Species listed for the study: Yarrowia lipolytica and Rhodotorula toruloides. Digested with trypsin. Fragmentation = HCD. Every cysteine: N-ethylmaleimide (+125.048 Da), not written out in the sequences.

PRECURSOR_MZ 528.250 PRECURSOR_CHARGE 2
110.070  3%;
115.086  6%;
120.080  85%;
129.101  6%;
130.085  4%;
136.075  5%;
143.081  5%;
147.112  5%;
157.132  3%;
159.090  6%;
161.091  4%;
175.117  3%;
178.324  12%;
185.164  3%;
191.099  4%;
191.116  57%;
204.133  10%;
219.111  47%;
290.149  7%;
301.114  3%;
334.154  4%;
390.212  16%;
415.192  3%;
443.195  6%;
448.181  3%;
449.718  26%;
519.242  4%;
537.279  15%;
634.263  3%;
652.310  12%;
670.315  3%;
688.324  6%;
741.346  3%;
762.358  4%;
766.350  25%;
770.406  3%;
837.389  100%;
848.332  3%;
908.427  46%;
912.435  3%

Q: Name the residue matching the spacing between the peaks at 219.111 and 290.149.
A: The spacing comes out at 71.038. That corresponds to alanine (A), residue mass 71.037.

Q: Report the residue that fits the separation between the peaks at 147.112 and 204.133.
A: Between the peaks lies a gap of 57.021, matching glycine (G), for which the residue mass is 57.021.

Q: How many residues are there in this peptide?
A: Its length is 9 residues.

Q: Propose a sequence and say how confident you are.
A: FAANDFWGK
ID confidence: 99%
Could also be: nothing close

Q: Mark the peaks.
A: y7 at 837.389, F immonium at 120.080, a2 at 191.116, b2 at 219.111, y8 at 908.427, y6 at 766.350, y3 at 390.212, y4 at 537.279, y5 at 652.310, y2 at 204.133, b3 at 290.149, y1-18 at 129.101, int. AA-28 at 115.086, W immonium at 159.090, y1 at 147.112, int. AA at 143.081, p-18(2+) at 519.242, int. FW at 334.154, y1-17 at 130.085, int. ANDF at 448.181, int. AND at 301.114

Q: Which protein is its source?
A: Mitochondrial 2-oxodicarboxylate carrier (Rt10032_c15g5483, A0A511KNM5, Rhodotorula toruloides), residues 91 to 99 (other genes whose proteins hold it: 3).